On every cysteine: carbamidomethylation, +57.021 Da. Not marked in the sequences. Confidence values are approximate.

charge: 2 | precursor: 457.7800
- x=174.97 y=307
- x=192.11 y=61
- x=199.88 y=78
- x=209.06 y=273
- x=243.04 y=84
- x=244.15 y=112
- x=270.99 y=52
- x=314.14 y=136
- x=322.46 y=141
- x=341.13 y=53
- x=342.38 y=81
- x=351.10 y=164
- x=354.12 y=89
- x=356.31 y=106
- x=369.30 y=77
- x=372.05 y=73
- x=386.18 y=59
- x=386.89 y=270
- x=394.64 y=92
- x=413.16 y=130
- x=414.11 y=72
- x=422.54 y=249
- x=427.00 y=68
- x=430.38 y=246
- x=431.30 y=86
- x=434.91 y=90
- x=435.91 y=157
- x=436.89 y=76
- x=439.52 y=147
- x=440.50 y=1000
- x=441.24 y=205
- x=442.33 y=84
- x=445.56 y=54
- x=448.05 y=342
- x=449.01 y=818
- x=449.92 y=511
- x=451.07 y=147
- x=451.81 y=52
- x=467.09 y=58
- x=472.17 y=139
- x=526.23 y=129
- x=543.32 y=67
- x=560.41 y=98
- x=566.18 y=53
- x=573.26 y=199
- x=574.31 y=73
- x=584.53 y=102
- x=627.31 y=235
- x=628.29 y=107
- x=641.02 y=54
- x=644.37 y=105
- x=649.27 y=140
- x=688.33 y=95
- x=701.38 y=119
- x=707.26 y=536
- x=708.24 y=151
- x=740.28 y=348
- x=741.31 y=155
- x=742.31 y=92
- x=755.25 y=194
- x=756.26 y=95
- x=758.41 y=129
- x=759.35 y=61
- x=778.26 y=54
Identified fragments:
174.97 y_1 +R
543.32 y_4 +IVR
644.37 y_5 +T
386.89 y_7++ +GA
199.88 b_3 +AAG
270.99 b_4 +A
372.05 b_5 +T
740.28 b_8 +IVR
526.23 y_4-NH3
627.31 y_5-NH3
354.12 b_5-H2O
467.09 b_6-H2O
566.18 b_7-H2O
413.16 y_3-NH3 or y_8-H2O++
449.01 precursor-H2O++
628.29 y_5-NH3 13C
741.31 b_8 13C
Peptide call: AAGATIVRR
Confidence: 99%
PTMs: none; Chemical formula: C38H71N15O11; Precursor mass error: -0.3 ppm; Explained intensity: 29%; Cleavages seen: 5 of 8; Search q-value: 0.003; Precursor neutral mass: 913.545 Da; Order taken from the database: I6-R8

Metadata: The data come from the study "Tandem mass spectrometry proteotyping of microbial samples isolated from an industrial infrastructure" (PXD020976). Digestion enzyme: trypsin. Mass spectrometer: LTQ Orbitrap. Fragments were measured at unit resolution, so match them within 0.5 m/z.